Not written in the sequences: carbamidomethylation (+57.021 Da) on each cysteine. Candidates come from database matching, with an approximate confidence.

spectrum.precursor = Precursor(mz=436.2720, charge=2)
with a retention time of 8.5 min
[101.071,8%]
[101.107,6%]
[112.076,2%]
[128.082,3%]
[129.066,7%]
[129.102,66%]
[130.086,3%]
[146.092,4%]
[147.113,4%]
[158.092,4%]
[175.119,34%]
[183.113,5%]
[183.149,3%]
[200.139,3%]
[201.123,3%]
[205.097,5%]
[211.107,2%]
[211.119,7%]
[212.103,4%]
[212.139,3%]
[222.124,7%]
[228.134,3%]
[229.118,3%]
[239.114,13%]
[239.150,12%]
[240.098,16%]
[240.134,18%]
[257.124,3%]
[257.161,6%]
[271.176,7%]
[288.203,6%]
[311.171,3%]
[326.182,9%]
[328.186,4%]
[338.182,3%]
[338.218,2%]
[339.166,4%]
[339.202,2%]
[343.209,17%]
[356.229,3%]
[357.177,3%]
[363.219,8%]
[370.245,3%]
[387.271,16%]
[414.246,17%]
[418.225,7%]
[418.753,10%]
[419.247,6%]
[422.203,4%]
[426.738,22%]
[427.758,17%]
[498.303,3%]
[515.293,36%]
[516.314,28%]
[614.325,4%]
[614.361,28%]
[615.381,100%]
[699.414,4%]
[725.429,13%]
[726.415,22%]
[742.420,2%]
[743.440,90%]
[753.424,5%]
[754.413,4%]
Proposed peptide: KQVEVLR [99%]
Formula: C38H70N12O11
Error: +0.9 ppm
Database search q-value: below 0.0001
Observed mass: 870.529 Da
Assigned peaks: 175.12 is y1+, 288.20 is y2+, 387.27 is y3+, 516.31 is y4+, 615.38 is y5+, 743.44 is y6+, 257.16 is b2+, 356.23 is b3+, 158.09 is y1-NH3+, 271.18 is y2-NH3+, 370.25 is y3-NH3+, 498.30 is y4-H2O+, 725.43 is y6-H2O+, 726.42 is y6-NH3+, 363.22 is y6-H2O++, 239.15 is b2-H2O+, 240.13 is b2-NH3+, 338.22 is b3-H2O+, 339.20 is b3-NH3+, 101.11 is a1+, 427.76 is parent-NH3++, 200.14 is int QV-CO, 201.12 is int VE-CO, 211.11 is int VE-H2O, 228.13 is int QV, 229.12 is int VE, 328.19 is int VEV, 339.17 is int QVE-H2O, 357.18 is int QVE, 101.07 is immonium Q
Likely co-fragmented peptide: QQVTAPAR, 2+, precursor 435.74. Ions: 257.12 is b2+, 343.21 is y3+, 414.25 is y4+, 515.29 is y5+, 614.36 is y6+, 742.42 is y7+

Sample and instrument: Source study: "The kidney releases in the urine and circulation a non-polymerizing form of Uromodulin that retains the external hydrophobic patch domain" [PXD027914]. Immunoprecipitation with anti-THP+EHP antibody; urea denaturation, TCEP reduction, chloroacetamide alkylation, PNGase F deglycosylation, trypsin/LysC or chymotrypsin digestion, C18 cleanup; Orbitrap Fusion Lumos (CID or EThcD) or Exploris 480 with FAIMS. Conditions of this sample: organism: Homo sapiens; method: Orbitrap Fusion Lumos, trypsin digest, EThcD. Digestion protease: trypsin. The data were collected using HCD fragmentation.